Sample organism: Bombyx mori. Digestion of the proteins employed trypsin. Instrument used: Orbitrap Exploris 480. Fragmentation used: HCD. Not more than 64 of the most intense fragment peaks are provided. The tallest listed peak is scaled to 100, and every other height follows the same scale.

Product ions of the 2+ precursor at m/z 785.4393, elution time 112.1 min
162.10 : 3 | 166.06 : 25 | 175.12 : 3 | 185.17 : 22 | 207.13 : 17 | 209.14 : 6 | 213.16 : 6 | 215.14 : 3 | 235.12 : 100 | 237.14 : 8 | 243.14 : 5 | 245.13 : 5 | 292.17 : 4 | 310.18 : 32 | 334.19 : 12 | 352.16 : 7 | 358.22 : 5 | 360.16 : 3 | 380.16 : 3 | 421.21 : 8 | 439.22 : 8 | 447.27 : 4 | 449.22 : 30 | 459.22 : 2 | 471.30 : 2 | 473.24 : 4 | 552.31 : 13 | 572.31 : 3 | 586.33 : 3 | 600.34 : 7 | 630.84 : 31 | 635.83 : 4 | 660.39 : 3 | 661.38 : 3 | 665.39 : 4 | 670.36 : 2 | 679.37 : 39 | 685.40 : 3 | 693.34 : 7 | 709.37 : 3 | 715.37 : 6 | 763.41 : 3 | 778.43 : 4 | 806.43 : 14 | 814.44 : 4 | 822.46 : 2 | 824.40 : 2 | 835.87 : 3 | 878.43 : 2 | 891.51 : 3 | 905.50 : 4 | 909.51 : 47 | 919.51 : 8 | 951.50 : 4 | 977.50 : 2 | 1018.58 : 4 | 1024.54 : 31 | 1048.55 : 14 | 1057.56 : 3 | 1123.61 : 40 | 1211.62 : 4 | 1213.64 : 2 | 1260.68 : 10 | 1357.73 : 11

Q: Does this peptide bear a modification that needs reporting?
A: No reportable modification.

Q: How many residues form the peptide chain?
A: 13 residues.

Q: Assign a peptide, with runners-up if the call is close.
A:
* LVPHVDPFILEYK (99%)

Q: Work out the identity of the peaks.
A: 235.12 (internal-PH), 909.51 (y7), 1123.61 (y9), 679.37 (y11++), 310.18 (y2), 630.84 (y10++), 1024.54 (y8), 449.22 (internal-PHVD), 185.17 (a2), 207.13 (internal-PH-CO), 552.31 (y4), 334.19 (internal-VPH), 1357.73 (y11), 1260.68 (y10), 237.14 (internal-HV), 421.21 (y3-H2O), 439.22 (y3), 352.16 (internal-HVD), 693.34 (internal-PHVDPF), 600.34 (internal-PFILE), 213.16 (b2), 209.14 (internal-HV-CO), 358.22 (internal-PFI), 243.14 (internal-LE), 245.13 (internal-PF), 665.39 (y5), 1018.58 (b9), 905.50 (b8), 473.24 (internal-DPFI), 447.27 (b4), 292.17 (y2-H2O), 215.14 (internal-LE-CO), 360.16 (internal-DPF), 891.51 (y7-H2O), 763.41 (internal-PFILEY), 471.30 (internal-PFIL), 459.22 (internal-VDPF), 670.36 (y11-H2O++)

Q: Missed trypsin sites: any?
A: It has none.

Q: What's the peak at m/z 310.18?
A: Assignment for m/z 310.18: y2, i.e. the last 2 residues (YK), charge 1+.